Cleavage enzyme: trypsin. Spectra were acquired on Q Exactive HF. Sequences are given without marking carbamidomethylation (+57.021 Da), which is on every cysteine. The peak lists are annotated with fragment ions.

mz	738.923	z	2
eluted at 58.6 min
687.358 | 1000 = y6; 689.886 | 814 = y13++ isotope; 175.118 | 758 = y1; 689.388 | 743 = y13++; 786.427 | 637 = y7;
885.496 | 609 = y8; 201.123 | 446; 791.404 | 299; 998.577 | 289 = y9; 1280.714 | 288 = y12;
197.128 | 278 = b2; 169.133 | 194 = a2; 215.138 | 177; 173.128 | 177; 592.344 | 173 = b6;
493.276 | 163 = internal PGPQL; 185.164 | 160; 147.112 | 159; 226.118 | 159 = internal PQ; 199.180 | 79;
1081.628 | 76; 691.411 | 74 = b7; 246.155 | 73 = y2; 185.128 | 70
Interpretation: VPGPQLVVPVMNAR
Certainty: very strong, 99%
Modified residues: none | Share of listed intensity explained: 79% | Cleavages seen: 8 of 13 | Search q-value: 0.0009 | Precursor neutral mass: 1475.831 Da | Order not shown by the fragments: G3-Q5, P9-N12